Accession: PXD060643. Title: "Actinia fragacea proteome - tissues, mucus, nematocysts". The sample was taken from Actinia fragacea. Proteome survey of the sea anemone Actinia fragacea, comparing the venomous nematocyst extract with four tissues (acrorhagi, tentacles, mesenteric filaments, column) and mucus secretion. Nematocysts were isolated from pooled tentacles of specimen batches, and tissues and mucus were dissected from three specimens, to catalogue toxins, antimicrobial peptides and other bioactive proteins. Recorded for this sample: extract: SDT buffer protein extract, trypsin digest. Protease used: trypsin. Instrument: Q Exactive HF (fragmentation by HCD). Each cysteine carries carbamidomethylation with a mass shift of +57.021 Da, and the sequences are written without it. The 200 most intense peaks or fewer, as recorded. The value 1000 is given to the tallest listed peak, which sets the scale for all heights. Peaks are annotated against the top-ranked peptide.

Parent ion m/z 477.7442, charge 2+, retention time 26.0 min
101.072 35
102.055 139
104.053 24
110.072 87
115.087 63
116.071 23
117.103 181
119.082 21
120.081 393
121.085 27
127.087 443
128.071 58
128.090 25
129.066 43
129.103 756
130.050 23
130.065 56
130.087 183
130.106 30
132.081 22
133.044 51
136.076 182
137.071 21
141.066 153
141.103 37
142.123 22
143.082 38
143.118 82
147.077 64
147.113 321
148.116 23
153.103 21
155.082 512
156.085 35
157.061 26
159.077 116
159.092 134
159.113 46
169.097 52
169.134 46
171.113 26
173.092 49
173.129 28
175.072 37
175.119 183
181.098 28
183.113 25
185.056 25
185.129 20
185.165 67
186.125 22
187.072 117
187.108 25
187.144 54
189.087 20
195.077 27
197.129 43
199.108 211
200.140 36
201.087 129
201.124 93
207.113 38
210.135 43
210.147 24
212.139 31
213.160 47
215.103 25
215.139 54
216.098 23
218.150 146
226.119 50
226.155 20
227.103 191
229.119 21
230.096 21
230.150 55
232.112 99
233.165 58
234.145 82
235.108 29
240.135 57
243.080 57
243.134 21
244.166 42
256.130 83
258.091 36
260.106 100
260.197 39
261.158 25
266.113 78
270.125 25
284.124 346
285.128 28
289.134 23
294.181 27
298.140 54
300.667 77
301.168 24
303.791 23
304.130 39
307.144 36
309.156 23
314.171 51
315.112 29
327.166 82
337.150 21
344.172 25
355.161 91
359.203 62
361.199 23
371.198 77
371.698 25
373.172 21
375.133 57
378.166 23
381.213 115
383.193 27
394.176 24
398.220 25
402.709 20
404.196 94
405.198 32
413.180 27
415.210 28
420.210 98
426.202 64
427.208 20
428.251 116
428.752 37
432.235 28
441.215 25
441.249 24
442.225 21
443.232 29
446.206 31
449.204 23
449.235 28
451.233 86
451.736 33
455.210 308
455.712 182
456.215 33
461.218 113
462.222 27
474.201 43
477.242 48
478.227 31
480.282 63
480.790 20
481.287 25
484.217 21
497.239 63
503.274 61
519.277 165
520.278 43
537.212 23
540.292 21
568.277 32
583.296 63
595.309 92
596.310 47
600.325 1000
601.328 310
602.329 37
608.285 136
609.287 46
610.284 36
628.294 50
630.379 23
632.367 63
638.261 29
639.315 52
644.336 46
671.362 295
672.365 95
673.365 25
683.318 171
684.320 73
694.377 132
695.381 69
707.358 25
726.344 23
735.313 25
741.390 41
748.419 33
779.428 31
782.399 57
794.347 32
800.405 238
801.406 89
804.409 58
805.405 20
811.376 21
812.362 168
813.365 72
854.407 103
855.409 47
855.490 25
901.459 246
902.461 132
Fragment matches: {"175.119": "y1 +R", "361.199": "y2 +W", "432.235": "y3 +A", "503.274": "y4 +A", "600.325": "y5 +P", "300.667": "y5++", "671.362": "y6 +A", "800.405": "y7 +E", "449.235": "y8++ +P", "155.082": "b2 +GP", "284.124": "b3 +E", "355.161": "b4 +A", "344.172": "y2-NH3", "415.210": "y3-NH3", "583.296": "y5-NH3", "782.399": "y7-H2O", "137.071": "b2-H2O", "266.113": "b3-H2O", "337.150": "b4-H2O", "127.087": "a2", "256.130": "a3", "327.166": "a4", "240.135": "int. APA", "298.140": "int. PEA", "102.055": "E immonium", "159.092": "W immonium", "128.090": "a2 M+1", "156.085": "b2 M+1", "285.128": "b3 M+1", "301.168": "y5++ M+1", "601.328": "y5 M+1", "602.329": "y5 M+2", "672.365": "y6 M+1", "673.365": "y6 M+2", "801.406": "y7 M+1"}
Suggested sequence: GPEAPAAWR, probability 98%
Chemical formula: C43H63N13O12
Calculated monoisotopic mass: 953.4719 Da
Error: +2.0 ppm
Bonds covered: 8 of 8
Neutral mass: 953.474 Da